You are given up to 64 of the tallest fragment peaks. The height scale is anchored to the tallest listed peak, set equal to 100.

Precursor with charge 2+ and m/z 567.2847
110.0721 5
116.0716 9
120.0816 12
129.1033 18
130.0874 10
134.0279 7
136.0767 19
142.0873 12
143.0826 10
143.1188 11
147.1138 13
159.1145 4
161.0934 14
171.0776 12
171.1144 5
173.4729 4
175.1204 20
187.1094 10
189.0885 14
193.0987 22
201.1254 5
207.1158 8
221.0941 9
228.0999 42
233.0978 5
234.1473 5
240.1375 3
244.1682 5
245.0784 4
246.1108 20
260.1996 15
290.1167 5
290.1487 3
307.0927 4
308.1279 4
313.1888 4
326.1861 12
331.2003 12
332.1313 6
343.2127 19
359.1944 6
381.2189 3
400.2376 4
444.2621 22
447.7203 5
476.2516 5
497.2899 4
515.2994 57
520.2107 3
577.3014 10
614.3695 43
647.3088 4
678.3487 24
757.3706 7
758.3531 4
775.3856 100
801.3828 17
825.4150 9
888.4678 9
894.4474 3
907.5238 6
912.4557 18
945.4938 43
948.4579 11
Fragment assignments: [(175.1204, "y1"), (343.2127, "y3"), (444.2621, "y4"), (515.2994, "y5"), (614.3695, "y6"), (775.3856, "y7"), (888.4678, "y8"), (945.4938, "y9"), (189.0885, "b2"), (246.1108, "b3"), (359.1944, "b4"), (520.2107, "b5"), (326.1861, "y3-NH3"), (497.2899, "y5-H2O"), (757.3706, "y7-H2O"), (758.3531, "y7-NH3"), (171.0776, "b2-H2O"), (228.0999, "b3-H2O"), (161.0934, "a2"), (331.2003, "a4"), (143.1188, "int(GL-CO)"), (171.1144, "int(GL)"), (332.1313, "int(GLC(+58.01))")]
Peptide call: STGLC(+58.01)VATPAR (prob. 0.99)
Mods: carboxymethylation on C5
Monoisotopic mass: 1132.5547 Da
Mass error: +0.2 ppm
Backbone bonds with an ion: 8 of 10

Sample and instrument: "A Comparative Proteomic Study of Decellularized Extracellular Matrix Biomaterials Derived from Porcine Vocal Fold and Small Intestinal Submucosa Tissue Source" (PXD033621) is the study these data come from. The sample was taken from Sus scrofa. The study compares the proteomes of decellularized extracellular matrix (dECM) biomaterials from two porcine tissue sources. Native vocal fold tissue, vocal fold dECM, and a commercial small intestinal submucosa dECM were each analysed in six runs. Experimental condition: material: small intestinal submucosa; treatment: decellularized (commercial). The peptides result from digestion with trypsin. The instrument used was Orbitrap Fusion.